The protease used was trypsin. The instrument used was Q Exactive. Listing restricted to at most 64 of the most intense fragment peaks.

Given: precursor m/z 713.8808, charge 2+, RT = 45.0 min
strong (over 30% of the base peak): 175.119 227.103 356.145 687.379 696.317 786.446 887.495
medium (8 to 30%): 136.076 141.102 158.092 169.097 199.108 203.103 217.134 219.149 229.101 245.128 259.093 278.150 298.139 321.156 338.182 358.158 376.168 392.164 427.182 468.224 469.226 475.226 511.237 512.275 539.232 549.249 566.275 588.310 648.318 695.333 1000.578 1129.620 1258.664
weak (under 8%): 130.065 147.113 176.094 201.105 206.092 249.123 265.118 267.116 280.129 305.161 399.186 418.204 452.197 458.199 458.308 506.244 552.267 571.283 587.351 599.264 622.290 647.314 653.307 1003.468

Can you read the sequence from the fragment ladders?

Precursor neutral mass is 1425.747 Da (m/z 713.8808, charge state 2+).

y-ion ladder, read starting at the C-terminus, from H2O plus a proton (19.018):
y1 175.119: +156.101 = R
y3 418.204: +243.085 = a mass that would fit D + Q, or E + N, or G + W
y4 475.226: +57.022 = G
y5 588.310: +113.084 = L/I
y6 687.379: +99.069 = V
y7 786.446: +99.067 = V
y8 887.495: +101.049 = T
y9 1000.578: +113.083 = L/I
y10 1129.620: +129.042 = E
y11 1258.664: +129.044 = E
From the last y ion up to MH+: 168.09 = a mass that would fit A + P

b fragments, read from the N-terminus, starting with one proton (1.007):
b2 169.097: +168.090 = a mass that would fit A + P
b3 298.139: +129.042 = E
b4 427.182: +129.043 = E

Together the steps give {168.090}EELTVVLG{243.085}R, with each open stretch written as its mass. Any L could be I.

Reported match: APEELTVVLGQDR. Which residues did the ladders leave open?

- AP: calculated 168.090, observed 168.090
- QD: calculated 243.086, observed 243.085
Calculated mass 1425.746 Da; observed 1425.747 Da.

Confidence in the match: almost certain, 99%
Peak assignments: 141.102 [a2]; 158.092 [y1-NH3]; 169.097 [b2]; 175.119 [y1]; 199.108 [internal-PE-CO]; 227.103 [internal-PE]; 259.093 [internal-EE]; 280.129 [b3-H2O]; 298.139 [b3]; 356.145 [internal-PEE]; 399.186 [a4]; 418.204 [y3]; 427.182 [b4]; 458.199 [y4-NH3]; 469.226 [internal-PEEL]; 475.226 [y4]; 571.283 [y5-NH3]; 588.310 [y5]; 687.379 [y6]; 786.446 [y7]; 887.495 [y8]; 1000.578 [y9]; 1129.620 [y10]; 1258.664 [y11]